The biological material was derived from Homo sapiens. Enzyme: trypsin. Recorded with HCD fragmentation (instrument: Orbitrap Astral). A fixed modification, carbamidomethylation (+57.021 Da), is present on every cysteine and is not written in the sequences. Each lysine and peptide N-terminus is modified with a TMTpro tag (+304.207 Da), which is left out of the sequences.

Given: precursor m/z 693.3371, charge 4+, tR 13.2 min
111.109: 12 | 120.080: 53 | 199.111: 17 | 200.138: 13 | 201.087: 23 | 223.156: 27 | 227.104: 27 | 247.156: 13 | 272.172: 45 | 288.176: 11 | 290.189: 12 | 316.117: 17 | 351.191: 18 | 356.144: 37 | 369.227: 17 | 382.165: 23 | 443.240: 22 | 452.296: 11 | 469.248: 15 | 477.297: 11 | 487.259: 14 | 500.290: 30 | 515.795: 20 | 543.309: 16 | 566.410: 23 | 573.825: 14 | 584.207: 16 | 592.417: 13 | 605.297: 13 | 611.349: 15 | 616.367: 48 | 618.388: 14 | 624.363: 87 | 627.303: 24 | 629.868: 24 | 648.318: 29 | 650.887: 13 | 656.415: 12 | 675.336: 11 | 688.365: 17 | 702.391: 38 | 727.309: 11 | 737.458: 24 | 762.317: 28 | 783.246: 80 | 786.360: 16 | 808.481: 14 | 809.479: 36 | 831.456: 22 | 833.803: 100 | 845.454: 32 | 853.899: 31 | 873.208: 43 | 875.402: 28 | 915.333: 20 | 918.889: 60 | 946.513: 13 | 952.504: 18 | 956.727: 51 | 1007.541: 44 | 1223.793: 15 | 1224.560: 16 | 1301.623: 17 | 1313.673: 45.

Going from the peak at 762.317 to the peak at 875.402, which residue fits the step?
gap=113.085; residue=leucine or isoleucine (L/I); residue mass=113.084

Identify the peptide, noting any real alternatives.
TAFLAEDFNPEEINLDCTNPR
Reliability: 99%
Other contenders: none in contention

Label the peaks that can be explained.
mz,ion
120.080,immonium F
272.172,y2
356.144,int. PEE
469.248,y4-H2O
477.297,b2
487.259,y4
624.363,b3
737.458,b4
762.317,y6
786.360,y13 2+
808.481,b5
875.402,y7
1313.673,b9

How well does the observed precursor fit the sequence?
Expected m/z 693.3383; deviation -1.7 ppm.